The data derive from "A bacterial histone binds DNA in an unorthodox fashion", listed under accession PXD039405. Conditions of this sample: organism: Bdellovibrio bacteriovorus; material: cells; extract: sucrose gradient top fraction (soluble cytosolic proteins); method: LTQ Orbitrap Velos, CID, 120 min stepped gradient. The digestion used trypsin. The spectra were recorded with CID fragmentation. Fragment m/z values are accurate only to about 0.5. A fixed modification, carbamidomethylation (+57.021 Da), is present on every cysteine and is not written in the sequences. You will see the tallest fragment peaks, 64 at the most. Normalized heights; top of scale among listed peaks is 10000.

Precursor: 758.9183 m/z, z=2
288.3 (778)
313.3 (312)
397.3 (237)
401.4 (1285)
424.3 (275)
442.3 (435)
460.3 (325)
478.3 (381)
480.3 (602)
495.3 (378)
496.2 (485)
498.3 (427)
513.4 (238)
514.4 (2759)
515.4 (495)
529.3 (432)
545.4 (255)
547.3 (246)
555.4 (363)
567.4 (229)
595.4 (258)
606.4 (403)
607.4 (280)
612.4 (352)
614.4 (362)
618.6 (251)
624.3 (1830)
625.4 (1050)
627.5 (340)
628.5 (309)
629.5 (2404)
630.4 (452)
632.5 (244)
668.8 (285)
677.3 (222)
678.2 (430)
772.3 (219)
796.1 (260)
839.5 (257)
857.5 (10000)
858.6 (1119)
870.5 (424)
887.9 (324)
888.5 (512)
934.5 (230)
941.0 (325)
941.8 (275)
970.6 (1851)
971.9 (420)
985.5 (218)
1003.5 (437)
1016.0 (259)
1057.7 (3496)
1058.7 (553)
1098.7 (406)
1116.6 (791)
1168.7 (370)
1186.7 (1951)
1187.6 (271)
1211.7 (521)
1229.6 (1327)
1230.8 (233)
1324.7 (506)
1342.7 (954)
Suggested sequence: GSSVESIVEDILIR
Est. probability: 0.99
PTMs: none
Molecular formula: C65H113N17O24
Theoretical neutral mass: 1515.8144 Da
Share of listed intensity explained: 74%
Measured neutral mass: 1515.822 Da
Residues whose order the peaks leave open: G1-V4, V8-E9
What each peak is: y2 (288.3); b4-H2O (313.3); y3 (401.4); b5-H2O (442.3); b5 (460.3); y4 (514.4); y4 iso1 (515.4); b6-H2O (529.3); b6 (547.3); y5-NH3 (612.4); y5 (629.5); y5 iso1 (630.4); y7-H2O (839.5); y7 (857.5); y7 iso1 (858.6); b9-H2O (870.5); b9 (888.5); y8 (970.6); b10-H2O (985.5); b10 (1003.5); y9 (1057.7); y9 iso1 (1058.7); b11 (1116.6); y10-H2O (1168.7); y10 (1186.7); y10 iso1 (1187.6); b12-H2O (1211.7); b12 (1229.6); b12 iso1 (1230.8); b13-H2O (1324.7); b13 (1342.7)